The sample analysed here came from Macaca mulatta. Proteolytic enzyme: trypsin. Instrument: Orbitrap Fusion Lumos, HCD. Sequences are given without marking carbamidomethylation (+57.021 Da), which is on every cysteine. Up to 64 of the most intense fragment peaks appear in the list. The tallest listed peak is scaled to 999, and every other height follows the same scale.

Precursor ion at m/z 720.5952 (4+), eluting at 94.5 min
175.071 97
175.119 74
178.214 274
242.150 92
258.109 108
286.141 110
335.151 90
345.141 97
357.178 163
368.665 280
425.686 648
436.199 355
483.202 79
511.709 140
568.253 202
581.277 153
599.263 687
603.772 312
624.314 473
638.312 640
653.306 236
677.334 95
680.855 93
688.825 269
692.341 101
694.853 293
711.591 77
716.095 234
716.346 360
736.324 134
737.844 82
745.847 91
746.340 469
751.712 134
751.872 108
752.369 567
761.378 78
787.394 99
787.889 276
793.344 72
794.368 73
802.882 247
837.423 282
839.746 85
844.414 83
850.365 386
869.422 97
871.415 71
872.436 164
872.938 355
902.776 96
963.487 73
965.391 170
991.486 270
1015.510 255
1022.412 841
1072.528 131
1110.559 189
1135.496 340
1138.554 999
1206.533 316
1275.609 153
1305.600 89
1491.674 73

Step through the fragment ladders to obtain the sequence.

Neutral mass 2878.352 Da (precursor m/z 720.5952, 4+).

y series read C-terminus first; origin at water plus a proton (19.018):
y1 175.119: +156.101 = R
y2 335.151: +160.032 = C(+57.02)
y3 436.199: +101.048 = T
y4 599.263: +163.064 = Y
y5 736.324: +137.061 = H
y6 793.344: +57.020 = G
y7 850.365: +57.021 = G
y8 965.391: +115.026 = D
y9 1022.412: +57.021 = G
y10 1135.496: +113.084 = L/I
y11 1206.533: +71.037 = A
y12 1305.600: +99.067 = V
y 1491.674: +186.074 = a gap, perhaps W, or A + D, or E + G
From the final y ion to the whole peptide (MH+): 1387.68 = a gap, left open

Stepping through the b ions from the N-terminus, beginning from a proton (1.007):
b2 175.071: +174.064 = tentatively S + S
b 844.414: +669.343 = a gap, left open
b 991.486: +147.072 = F
b 1138.554: +147.068 = F
b 1275.609: +137.055 = H

The complement of y 1491.674 lies 113.08 from b 1275.609: L/I

From these steps alone: [174.064 Da][669.343 Da]FFHL[186.074 Da]VALGDGGHYTCR. L is written for L/I.

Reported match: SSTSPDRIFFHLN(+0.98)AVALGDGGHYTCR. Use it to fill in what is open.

The gap of 174.064 is SS, calculated 174.064.
The gap of 669.343 is TSPDRI, calculated 669.345.
The gap of 186.074 is N(+0.98)A, calculated 186.064.
Whole peptide: calculated 2878.346 Da, measured 2878.352.

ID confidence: very high, 99%
What each peak is: 175.071 b2, 175.119 y1, 242.150 int. AVA, 258.109 b3-H2O, 286.141 int. TSP, 335.151 y2, 345.141 b4-H2O, 357.178 int. N(+0.98)AVA, 368.665 y5²⁺, 425.686 y7²⁺, 436.199 y3, 483.202 y8²⁺, 511.709 y9²⁺, 568.253 y10²⁺, 581.277 y16³⁺, 599.263 y4, 603.772 y11²⁺, 638.312 b11²⁺, 653.306 y12²⁺, 677.334 b19³⁺, 688.825 y13²⁺, 694.853 b12²⁺, 716.095 prec-H2O⁴⁺, 716.346 prec-NH3⁴⁺, 736.324 y5, 746.340 y14²⁺, 752.369 b13²⁺, 787.889 b14²⁺, 793.344 y6, 794.368 y15-NH3²⁺, 802.882 y15²⁺, 837.423 b15²⁺, 839.746 y22³⁺, 844.414 b8, 850.365 y7, 871.415 y16²⁺, 872.938 b16²⁺, 963.487 a9, 965.391 y8, 991.486 b9, 1015.510 b19²⁺, 1022.412 y9, 1072.528 b21²⁺, 1110.559 a10, 1135.496 y10, 1138.554 b10, 1206.533 y11, 1275.609 b11, 1305.600 y12, 1491.674 y14